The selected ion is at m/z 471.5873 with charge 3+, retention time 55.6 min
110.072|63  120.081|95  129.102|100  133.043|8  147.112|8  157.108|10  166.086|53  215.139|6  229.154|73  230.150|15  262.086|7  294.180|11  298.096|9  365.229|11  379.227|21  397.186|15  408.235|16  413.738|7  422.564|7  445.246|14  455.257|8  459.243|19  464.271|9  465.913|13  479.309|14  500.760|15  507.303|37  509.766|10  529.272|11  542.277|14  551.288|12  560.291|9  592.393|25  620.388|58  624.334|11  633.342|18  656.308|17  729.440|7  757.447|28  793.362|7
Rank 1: RPPGVLHC(cam)TTKF
Certainty: very high, 99%
Modified residues: carbamidomethylation on C8
Calculated mass: 1411.7394 Da
Matched intensity: 66%
Cleavages seen: 8 of 11
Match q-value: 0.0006
Protein's organism: Homo sapiens
Observed mass: 1411.740 Da
Cleavage: one end was not made by the enzyme
Order not fixed by the main ion series: R1-G4
Fragment assignments:
110.072|63[imm(H)]  120.081|95[imm(F)]  129.102|100[unassigned]  133.043|8[imm(C(cam))]  147.112|8[unassigned]  157.108|10[unassigned]  166.086|53[y1]  215.139|6[unassigned]  229.154|73[unassigned]  230.150|15[internal TK]  262.086|7[internal C(cam)T]  294.180|11[y2]  298.096|9[internal HC(cam)]  365.229|11[unassigned]  379.227|21[b7(2+)]  397.186|15[y6(2+)]  408.235|16[b4]  413.738|7[unassigned]  422.564|7[unassigned]  445.246|14[unassigned]  455.257|8[unassigned]  459.243|19[b8(2+)]  464.271|9[unassigned]  465.913|13[precursor-NH3(3+)]  479.309|14[a5]  500.760|15[b9-H2O(2+)]  507.303|37[b5]  509.766|10[b9(2+)]  529.272|11[unassigned]  542.277|14[unassigned]  551.288|12[b10-H2O(2+)]  560.291|9[b10(2+)]  592.393|25[a6]  620.388|58[b6]  624.334|11[b11(2+)]  633.342|18[unassigned]  656.308|17[y5]  729.440|7[unassigned]  757.447|28[b7]  793.362|7[y6]

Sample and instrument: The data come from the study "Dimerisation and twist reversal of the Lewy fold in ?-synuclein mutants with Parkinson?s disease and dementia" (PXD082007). The sample originates from Homo sapiens. Sample details: material: brain; extract: sarkosyl-insoluble fraction; method: label-free LC-MS/MS, Q Exactive Plus. Digested with trypsin. Peptides were fragmented with HCD.